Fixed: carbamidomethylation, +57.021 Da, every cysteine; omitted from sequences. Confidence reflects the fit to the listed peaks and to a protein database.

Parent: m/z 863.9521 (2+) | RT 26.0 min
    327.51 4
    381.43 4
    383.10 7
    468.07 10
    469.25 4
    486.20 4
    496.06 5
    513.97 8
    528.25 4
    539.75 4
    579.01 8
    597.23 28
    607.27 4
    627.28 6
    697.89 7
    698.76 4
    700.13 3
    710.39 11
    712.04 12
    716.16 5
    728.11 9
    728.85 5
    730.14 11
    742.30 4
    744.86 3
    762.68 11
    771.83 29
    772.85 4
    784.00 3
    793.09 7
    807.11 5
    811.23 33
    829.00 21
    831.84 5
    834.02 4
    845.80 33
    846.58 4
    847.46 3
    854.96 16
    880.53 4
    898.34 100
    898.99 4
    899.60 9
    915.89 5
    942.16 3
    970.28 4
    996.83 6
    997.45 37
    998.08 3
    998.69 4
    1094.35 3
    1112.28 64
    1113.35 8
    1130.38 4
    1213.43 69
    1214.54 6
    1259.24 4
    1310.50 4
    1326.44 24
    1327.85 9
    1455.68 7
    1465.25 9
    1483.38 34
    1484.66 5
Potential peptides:
* LASELTDVSTIESHPK, probability 99%
PTMs: none; Calculated monoisotopic mass: 1725.8785 Da; Precursor mass error: +6.5 ppm; Backbone bonds with an ion: 12 of 15; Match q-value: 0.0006; Source protein: Translation initiation factor IF-3 (infC, A0A2T5IQY1); Organism: Trichococcus patagoniensis
Fragment annotation:
    327.51 4 unassigned
    381.43 4 unassigned
    383.10 7 b4-H2O
    468.07 10 y4
    469.25 4 y4 13C
    486.20 4 a5
    496.06 5 b5-H2O
    513.97 8 b5
    528.25 4 unassigned
    539.75 4 unassigned
    579.01 8 y5-H2O
    597.23 28 y5 or b6-H2O
    607.27 4 y11^2
    627.28 6 unassigned
    697.89 7 unassigned
    698.76 4 unassigned
    700.13 3 unassigned
    710.39 11 y6
    712.04 12 b7-H2O
    716.16 5 unassigned
    728.11 9 y13^2
    728.85 5 unassigned
    730.14 11 b7
    742.30 4 unassigned
    744.86 3 unassigned
    762.68 11 y14-H2O^2
    771.83 29 y14^2
    772.85 4 unassigned
    784.00 3 unassigned
    793.09 7 unassigned
    807.11 5 unassigned
    811.23 33 y7
    829.00 21 b8
    831.84 5 unassigned
    834.02 4 unassigned
    845.80 33 unassigned
    846.58 4 unassigned
    847.46 3 unassigned
    854.96 16 precursor-H2O^2
    880.53 4 unassigned
    898.34 100 y8
    898.99 4 unassigned
    899.60 9 unassigned
    915.89 5 unassigned
    942.16 3 unassigned
    970.28 4 unassigned
    996.83 6 unassigned
    997.45 37 y9
    998.08 3 unassigned
    998.69 4 unassigned
    1094.35 3 y10-H2O
    1112.28 64 y10
    1113.35 8 y10 13C
    1130.38 4 b11
    1213.43 69 y11
    1214.54 6 y11 13C
    1259.24 4 unassigned
    1310.50 4 unassigned
    1326.44 24 y12
    1327.85 9 unassigned
    1455.68 7 unassigned
    1465.25 9 unassigned
    1483.38 34 b14
    1484.66 5 unassigned

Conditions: Biological source: Trichococcus patagoniensis. Conditions of this sample: strain: DSM 18806T; material: cells; treatment: growth at 0 °C; extract: French press lysate, in-gel tryptic digest; fraction: gel slice d. The peptides result from digestion with trypsin. Instrument and fragmentation method: LTQ Orbitrap, CID. Fragment m/z values are accurate only to about 0.5.